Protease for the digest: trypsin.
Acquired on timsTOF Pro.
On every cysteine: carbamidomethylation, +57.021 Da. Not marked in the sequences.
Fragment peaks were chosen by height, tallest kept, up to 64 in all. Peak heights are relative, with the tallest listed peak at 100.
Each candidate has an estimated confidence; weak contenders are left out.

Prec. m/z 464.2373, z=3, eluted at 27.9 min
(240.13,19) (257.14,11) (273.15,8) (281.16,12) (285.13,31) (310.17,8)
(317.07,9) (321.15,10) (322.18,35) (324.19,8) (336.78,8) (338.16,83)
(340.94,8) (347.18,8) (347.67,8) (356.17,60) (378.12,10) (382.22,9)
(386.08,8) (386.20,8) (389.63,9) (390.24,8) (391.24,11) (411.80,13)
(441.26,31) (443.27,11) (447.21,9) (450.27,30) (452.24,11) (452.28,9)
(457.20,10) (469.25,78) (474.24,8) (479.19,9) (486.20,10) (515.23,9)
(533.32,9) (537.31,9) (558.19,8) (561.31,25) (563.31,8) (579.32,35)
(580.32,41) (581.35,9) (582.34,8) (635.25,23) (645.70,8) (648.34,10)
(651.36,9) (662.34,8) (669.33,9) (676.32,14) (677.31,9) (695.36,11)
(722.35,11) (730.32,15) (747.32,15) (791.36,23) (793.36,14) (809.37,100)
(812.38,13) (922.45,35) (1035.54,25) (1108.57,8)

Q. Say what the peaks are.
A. {"y2": 322.18, "y3": 450.27, "y4": 579.32, "y5^2+": 347.67, "y6": 809.37, "y7": 922.45, "y8": 1035.54, "b2": 285.13, "b3": 356.17, "b4": 469.25, "b5": 582.34, "b7": 812.38, "y4-18": 561.31, "y4-18^2+": 281.16, "y5-18": 676.32, "y5-17": 677.31, "y6-18": 791.36, "b3-18": 338.16, "a2": 257.14, "a4": 441.26}

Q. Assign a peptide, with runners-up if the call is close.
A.
- HFALIDDEKFR: confident, 99%

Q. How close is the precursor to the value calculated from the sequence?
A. Calculated m/z: 464.2420; error: -10.1 ppm.

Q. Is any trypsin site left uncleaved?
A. 1 left uncut: after K9.

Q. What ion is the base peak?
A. mz=809.37; ion=y6; description=the last 6 residues (DDEKFR), charge 1+

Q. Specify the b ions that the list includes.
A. b2, b3, b4, b5 and b7.